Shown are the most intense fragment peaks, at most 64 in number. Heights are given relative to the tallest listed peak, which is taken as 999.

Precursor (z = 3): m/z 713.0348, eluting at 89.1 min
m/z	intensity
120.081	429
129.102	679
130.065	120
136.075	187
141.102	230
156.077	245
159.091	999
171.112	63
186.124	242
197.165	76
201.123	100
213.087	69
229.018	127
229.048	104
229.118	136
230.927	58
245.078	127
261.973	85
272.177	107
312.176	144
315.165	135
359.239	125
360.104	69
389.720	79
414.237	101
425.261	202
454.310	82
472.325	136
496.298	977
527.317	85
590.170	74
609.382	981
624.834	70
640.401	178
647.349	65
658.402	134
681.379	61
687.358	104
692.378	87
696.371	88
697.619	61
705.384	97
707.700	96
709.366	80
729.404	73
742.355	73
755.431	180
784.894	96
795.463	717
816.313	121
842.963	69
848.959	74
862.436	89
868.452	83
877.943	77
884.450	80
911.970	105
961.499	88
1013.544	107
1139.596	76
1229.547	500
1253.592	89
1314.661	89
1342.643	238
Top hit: KE[+57.0215]VLLDEDDDLWIALRH
Posterior probability: 50%
Alternatives: K[+57.0215]EVLLDEDDDLWIALRH (confidence 30%); [+57.0215]-KEVLLDEDDDLWIALRH (confidence 10%)
The doubt is over which residue is modified.
Neutral mass: 2136.083 Da
Peaks accounted for under the best match:
  159.091 imm(W)
  609.382 y5
  496.298 y4
  795.463 y6
  1229.547 b10
  156.077 y1
  1342.643 b11
  425.261 y3
  755.431 b6
  640.401 b5
  312.176 y2
  229.118 internal-LD
  315.165 b2
  245.078 internal-DE
  911.970 y15(2+)
  414.237 b3
  201.123 internal-LD-28
  862.436 y14(2+)
  527.317 b4
  454.310 internal-IALR
  389.720 y6-17(2+)
  360.104 internal-DED

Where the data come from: Taxonomy: Homo sapiens. Sample conditions: material: frontal cortex; clinical group: Alzheimer's disease. Protease used: Lys-N. Data were collected with HCD fragmentation on Orbitrap Eclipse.